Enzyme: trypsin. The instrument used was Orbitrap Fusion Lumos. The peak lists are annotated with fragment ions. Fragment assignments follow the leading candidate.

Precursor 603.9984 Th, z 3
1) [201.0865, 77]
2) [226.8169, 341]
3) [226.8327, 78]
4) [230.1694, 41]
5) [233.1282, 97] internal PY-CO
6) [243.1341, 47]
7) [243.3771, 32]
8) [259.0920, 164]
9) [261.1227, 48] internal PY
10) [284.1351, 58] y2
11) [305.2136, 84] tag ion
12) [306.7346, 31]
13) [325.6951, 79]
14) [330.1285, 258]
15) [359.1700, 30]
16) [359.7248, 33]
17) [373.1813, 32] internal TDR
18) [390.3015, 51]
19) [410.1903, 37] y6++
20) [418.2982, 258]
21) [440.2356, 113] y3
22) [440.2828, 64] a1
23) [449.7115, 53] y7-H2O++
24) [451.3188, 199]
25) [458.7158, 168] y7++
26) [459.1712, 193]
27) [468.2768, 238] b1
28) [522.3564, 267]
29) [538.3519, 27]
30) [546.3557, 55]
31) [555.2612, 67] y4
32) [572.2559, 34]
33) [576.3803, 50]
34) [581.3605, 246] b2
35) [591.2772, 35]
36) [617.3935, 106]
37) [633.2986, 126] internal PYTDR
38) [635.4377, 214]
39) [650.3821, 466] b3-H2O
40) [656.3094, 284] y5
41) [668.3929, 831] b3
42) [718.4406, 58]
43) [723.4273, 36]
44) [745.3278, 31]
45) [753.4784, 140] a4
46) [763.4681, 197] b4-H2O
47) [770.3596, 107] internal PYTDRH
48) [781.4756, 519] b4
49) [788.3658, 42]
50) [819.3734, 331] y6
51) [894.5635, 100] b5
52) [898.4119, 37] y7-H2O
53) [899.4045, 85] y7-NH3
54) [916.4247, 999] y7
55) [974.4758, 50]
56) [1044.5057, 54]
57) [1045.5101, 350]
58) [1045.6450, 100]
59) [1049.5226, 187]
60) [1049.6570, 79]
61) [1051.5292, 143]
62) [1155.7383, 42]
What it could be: {"[TMTpro]-YLSLLPYTDRHQ": "confident, 99%"}
Monoisotopic mass: 1808.9746 Da; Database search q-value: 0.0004; Order not fixed by the main ion series: H11-Q12